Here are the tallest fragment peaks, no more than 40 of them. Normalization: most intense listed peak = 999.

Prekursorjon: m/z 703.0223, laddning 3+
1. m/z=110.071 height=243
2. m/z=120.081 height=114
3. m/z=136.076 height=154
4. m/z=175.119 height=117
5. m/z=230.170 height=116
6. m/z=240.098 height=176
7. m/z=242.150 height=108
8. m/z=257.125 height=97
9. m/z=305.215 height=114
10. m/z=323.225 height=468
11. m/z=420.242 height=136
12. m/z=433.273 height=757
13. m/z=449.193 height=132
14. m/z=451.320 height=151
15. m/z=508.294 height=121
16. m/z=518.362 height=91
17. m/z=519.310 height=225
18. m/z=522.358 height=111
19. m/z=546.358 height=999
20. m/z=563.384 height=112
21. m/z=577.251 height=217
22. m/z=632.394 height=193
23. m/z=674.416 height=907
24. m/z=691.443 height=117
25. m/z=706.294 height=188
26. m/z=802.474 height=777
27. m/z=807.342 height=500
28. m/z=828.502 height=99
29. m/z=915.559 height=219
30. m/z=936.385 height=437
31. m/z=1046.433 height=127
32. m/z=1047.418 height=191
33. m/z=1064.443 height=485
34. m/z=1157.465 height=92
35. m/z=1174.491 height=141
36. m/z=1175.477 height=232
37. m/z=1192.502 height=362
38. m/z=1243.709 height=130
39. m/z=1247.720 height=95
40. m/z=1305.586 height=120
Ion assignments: 175.119 = y1 | 242.150 = internal-LQ | 257.125 = internal-QQ | 305.215 = intact tag | 433.273 = b2 | 449.193 = y3 | 518.362 = a3 | 546.358 = b3 | 577.251 = y4 | 674.416 = b4 | 706.294 = y5 | 802.474 = b5 | 807.342 = y6 | 915.559 = b6 | 936.385 = y7 | 1046.433 = y8-18 | 1047.418 = y8-17 | 1064.443 = y8 | 1174.491 = y9-18 | 1175.477 = y9-17 | 1192.502 = y9 | 1305.586 = y10
Candidate sequences: {"[TMTpro]-GALQQLQQETEQNC[Carbamidomethyl]R": "secure, 99%"}
Chemical formula: C79[13C]7H144N26[15N]2O31S; Precursor error: +0.1 ppm; Matched intensity: 72%; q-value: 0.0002; Protein match: Kinesin-like protein (Kifc2, A0A0G2K857); Position in protein: 324-338; Taxon: Rattus norvegicus; Observed mass: 2106.045 Da

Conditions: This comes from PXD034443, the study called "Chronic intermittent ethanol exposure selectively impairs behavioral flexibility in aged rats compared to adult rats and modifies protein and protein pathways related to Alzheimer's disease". Species: Rattus norvegicus. The sample: material: hippocampus; time: aged (70 weeks old at start); tmt mix: ethanol gavage and water gavage rats; fraction: 20. The digest was prepared with trypsin. Instrument used: Q Exactive HF.